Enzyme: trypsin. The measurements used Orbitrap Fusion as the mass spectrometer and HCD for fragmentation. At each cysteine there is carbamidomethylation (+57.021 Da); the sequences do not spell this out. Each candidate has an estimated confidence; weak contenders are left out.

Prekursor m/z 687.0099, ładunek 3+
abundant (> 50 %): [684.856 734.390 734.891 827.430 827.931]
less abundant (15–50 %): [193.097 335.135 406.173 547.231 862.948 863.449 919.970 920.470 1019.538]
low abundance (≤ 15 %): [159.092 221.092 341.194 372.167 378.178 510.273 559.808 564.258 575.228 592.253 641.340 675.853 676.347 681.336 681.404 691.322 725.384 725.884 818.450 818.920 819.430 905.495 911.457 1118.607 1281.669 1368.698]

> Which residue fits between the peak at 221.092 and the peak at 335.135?
Gap: 114.043 | Match: asparagine (N) | Residue mass: 114.043

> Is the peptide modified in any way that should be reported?
No, nothing to report.

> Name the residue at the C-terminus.
Lysine, i.e. K.

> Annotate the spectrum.
341.19 -> y3; 681.40 -> y7; 905.50 -> y9; 1019.54 -> y10; 510.27 -> y10^2; 1118.61 -> y11; 559.81 -> y11^2; 1281.67 -> y12; 641.34 -> y12^2; 1368.70 -> y13; 684.86 -> y13^2; 734.39 -> y14^2; 827.43 -> y15^2; 862.95 -> y16^2; 919.97 -> y17^2; 221.09 -> b2; 335.14 -> b3; 406.17 -> b4; 592.25 -> b5; 691.32 -> b6; 675.85 -> y13-H2O^2; 676.35 -> y13-NH3^2; 725.38 -> y14-H2O^2; 818.92 -> y15-NH3^2; 911.46 -> y17-NH3^2; 575.23 -> b5-NH3; 193.10 -> a2; 378.18 -> a4; 564.26 -> a5; 681.34 -> parent-NH3^3; 372.17 -> int NAW; 159.09 -> Imm-W; 725.88 -> y14-H2O^2 isotope; 734.89 -> y14^2 isotope; 827.93 -> y15^2 isotope; 863.45 -> y16^2 isotope; 920.47 -> y17^2 isotope

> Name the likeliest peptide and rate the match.
GYNAWVSYVNSHGGLLGHK
Confidence: 99%
Other candidates: none found

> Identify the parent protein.
Leucine-binding protein domain-containing protein (FEAC_09740, A0A0D8FYA6), residues 77 to 95.

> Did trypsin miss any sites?
No site was missed.

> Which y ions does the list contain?
y3, y7, y9, y10, y11, y12, y13, y14, y15, y16 and y17.